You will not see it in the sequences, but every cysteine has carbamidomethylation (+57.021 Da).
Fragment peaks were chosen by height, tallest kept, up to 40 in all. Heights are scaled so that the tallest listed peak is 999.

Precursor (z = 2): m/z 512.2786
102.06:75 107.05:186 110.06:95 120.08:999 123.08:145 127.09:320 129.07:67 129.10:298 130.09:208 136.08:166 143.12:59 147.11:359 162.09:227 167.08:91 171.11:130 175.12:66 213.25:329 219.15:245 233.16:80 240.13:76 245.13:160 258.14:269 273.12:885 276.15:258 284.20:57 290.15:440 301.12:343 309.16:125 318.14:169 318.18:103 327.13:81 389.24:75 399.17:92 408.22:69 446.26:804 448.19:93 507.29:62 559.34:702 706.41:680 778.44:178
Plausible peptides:
1. [Delta:H(2)C(2)]-QYFLGLEK (55%)
Identified fragments: 102.06 (imm(E)), 120.08 (imm(F)), 127.09 (a1), 129.10 (y1-H2O), 130.09 (y1-NH3), 136.08 (imm(Y)), 143.12 (internal-LG-CO), 147.11 (y1), 171.11 (internal-LG), 258.14 (y2-H2O), 276.15 (y2), 284.20 (internal-LGL), 290.15 (a2), 301.12 (b2-NH3), 318.14 (b2), 318.18 (internal-FLG), 389.24 (y3), 446.26 (y4), 448.19 (b3-NH3), 559.34 (y5), 706.41 (y6)

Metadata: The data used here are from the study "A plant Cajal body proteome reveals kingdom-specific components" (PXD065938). Material from Nicotiana benthamiana was analysed. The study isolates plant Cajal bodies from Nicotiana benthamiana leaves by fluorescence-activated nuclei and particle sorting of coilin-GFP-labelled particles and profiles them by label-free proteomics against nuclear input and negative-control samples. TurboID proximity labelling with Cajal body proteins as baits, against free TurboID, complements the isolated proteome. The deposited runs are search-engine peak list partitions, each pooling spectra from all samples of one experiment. Digestion of the proteins employed trypsin. The peak lists were processed by MaxQuant, which moves fragments of known charge to their 1+ m/z.